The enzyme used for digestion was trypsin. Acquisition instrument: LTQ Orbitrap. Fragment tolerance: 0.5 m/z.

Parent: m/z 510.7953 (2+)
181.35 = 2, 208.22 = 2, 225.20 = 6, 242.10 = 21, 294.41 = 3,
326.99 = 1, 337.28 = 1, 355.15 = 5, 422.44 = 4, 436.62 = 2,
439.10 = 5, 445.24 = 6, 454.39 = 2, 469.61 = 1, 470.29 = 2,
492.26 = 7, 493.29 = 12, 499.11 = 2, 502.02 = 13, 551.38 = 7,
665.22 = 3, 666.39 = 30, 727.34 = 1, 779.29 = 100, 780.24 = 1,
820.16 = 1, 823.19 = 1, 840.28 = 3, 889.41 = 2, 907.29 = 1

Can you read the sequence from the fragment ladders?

The precursor, m/z 510.7953 with charge state 2+, has neutral mass 1019.576 Da.

y ladder, read from the C-terminal end, beginning with water plus a proton (19.018):
y2 294.41: +275.39 = perhaps C(+57.02) + D, or F + K/Q, or K/Q + M(+15.99) (order unknown)
y3 422.44: +128.03 = K/Q
y4 551.38: +128.94 = E
y5 666.39: +115.01 = D
y6 779.29: +112.90 = L/I
Subtracting the last y ion from MH+: 241.29 = perhaps K/Q + L/I (order unknown)

We read the b series from the N-terminus, starting from a proton (1.007):
b2 242.10: +241.09 = perhaps K/Q + L/I (order unknown)
b3 355.15: +113.05 = L/I
b4 470.29: +115.14 = D
b6 727.34: +257.05 = perhaps A + W, or C(+57.02) + P, or E + K/Q, or R + T (order unknown)
b7 840.28: +112.94 = L/I
What is left from the last b ion to MH+ less water: 162.29 = an unread stretch

These steps get as far as [gap 241.09]LDE(K/Q)L[gap 162.29], leaving the gaps open. Any L could be I.

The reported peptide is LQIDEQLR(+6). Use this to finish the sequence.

Gap 241.09 -> LQ (241.143)
Gap 162.29 -> R(+6) (162.121)
Total: 1019.571 Da calculated, 1019.576 Da from the precursor.

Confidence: very strong
Identified fragments:
225.20,b2-NH3
242.10,b2
294.41,y2
355.15,b3
422.44,y3
445.24,y7-H2O++
454.39,y7++
470.29,b4
502.02,precursor-H2O++
551.38,y4
666.39,y5
727.34,b6
779.29,y6
780.24,y6 isotope
840.28,b7